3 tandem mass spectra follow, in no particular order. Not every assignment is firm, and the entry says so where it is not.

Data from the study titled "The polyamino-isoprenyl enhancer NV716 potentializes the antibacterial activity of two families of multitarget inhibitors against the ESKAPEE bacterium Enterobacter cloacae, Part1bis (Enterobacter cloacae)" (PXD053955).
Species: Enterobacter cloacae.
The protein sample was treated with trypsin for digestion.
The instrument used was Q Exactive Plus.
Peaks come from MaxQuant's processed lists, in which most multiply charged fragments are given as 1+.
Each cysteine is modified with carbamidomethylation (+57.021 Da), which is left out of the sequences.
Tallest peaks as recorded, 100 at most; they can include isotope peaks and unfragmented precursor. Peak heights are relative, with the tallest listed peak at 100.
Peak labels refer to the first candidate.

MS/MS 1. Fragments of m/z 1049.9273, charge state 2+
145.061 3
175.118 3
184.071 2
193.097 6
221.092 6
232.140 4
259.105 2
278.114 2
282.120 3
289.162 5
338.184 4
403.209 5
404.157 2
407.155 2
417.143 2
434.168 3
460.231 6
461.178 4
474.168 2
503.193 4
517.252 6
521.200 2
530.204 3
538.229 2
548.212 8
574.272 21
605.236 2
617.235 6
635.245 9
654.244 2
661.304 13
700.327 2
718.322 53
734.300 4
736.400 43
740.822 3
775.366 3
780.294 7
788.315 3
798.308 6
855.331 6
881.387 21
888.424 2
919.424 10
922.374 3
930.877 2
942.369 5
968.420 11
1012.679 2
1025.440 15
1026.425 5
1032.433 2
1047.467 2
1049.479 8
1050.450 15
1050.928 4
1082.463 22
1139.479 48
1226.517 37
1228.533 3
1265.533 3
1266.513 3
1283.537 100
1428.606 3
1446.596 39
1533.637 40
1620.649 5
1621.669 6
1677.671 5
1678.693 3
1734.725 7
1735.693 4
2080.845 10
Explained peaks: no assignments
Peptide call: not identified

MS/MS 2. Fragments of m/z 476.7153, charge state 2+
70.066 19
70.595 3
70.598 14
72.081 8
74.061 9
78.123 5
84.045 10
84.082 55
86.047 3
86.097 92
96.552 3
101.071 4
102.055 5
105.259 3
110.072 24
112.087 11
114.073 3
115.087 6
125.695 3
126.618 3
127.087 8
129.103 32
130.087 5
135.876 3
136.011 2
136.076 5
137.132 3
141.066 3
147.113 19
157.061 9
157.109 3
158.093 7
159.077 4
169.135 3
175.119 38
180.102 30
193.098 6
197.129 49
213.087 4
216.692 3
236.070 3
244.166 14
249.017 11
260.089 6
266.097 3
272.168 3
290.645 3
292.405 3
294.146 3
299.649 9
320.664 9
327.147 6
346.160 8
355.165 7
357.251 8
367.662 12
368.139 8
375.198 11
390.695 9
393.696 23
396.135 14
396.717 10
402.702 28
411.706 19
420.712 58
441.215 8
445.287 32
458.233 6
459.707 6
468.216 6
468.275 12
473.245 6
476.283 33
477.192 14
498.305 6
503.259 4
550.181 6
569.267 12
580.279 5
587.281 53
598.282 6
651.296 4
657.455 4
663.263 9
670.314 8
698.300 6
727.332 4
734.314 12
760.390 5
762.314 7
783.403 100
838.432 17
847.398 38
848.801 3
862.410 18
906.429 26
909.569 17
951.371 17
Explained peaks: no assignments
Peptide call: none found

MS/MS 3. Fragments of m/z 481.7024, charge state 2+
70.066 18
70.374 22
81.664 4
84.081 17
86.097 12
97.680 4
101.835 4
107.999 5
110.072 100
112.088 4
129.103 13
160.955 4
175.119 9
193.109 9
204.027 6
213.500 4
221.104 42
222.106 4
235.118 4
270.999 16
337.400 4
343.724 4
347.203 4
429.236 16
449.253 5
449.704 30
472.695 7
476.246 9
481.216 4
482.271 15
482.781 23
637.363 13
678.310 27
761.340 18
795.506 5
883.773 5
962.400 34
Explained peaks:
H immonium	110.072
b2-CH4SO	221.104
precursor	962.400
precursor-CH4SO++	449.704
y6	678.310
y7-CH4SO	761.340
y4	476.246
y1	175.119
precursor-H2O++	472.695
y3	347.203
b2-CH4SO M+1	222.106
R-NH3 immonium	112.088
Peptide call: HM(ox)SDETAR
Estimated probability: 65%
Runners-up: other - 35%